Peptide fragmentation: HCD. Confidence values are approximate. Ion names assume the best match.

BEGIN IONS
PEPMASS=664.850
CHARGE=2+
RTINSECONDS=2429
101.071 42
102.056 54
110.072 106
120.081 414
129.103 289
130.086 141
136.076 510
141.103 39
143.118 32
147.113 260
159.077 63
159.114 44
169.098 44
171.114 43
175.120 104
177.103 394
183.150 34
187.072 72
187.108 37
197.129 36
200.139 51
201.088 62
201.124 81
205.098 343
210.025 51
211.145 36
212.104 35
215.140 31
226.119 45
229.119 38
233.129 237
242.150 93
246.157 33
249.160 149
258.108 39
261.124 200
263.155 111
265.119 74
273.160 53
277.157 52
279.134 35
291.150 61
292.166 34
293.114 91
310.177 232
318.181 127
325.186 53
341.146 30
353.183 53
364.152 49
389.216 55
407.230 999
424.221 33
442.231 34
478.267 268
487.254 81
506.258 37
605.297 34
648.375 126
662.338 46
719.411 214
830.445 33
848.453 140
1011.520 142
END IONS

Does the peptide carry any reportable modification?
No modifications to list.

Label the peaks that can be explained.
147.113 = y1 +K | 310.177 = y2 +Y | 407.230 = y3 +P | 478.267 = y4 +A | 648.375 = y6 +GL | 719.411 = y7 +A | 848.453 = y8 +E | 1011.520 = y9 +Y | 506.258 = y9²⁺ | 205.098 = b2 +GF | 318.181 = b3 +I | 129.103 = y1-H2O | 130.086 = y1-NH3 | 292.166 = y2-H2O | 389.216 = y3-H2O | 830.445 = y8-H2O | 177.103 = a2 | 141.103 = internal AP-CO | 143.118 = internal GL-CO | 169.098 = internal AP | 171.114 = internal GL | 201.088 = internal EA | 233.129 = internal PY-CO | 242.150 = internal AGL | 249.160 = internal IY-CO | 258.108 = internal EAG | 261.124 = internal PY | 265.119 = internal YE-CO | 277.157 = internal IY | 293.114 = internal YE | 364.152 = internal YEA | 424.221 = internal FIY | 102.056 = Imm-E | 120.081 = Imm-F | 136.076 = Imm-Y

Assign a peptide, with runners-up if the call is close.
* GFIYEAGLAPYK [high, 99%]

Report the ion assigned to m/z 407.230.
m/z 407.230: y3, the last 3 residues (PYK), charge 1+.